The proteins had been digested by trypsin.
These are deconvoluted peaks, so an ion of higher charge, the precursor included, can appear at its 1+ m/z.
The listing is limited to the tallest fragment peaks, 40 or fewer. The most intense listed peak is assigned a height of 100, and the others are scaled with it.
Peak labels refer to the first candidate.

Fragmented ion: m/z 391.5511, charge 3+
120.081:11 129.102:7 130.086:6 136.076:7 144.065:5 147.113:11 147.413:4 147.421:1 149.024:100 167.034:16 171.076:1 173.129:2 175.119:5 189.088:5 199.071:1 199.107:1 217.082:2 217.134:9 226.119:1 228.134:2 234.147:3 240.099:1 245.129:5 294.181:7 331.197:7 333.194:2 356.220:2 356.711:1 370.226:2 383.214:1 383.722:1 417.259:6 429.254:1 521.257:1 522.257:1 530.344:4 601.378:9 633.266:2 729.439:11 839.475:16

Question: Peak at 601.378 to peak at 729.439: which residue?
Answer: Taking the difference yields 128.061, in agreement with glutamine (Q), residue mass 128.059.

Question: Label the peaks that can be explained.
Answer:
y1 +R	175.119
y3 +NK	417.259
y4 +I	530.344
y5 +A	601.378
y6 +Q	729.439
y7^2+ +Q	429.254
b2 +DT	217.082
y6-NH3^2+	356.711
b2-H2O	199.071
a2	189.088

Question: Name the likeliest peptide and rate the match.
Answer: DTVQQAINKR
Estimated confidence: high

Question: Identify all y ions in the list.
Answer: y1, y3, y4, y5, y6 and y7.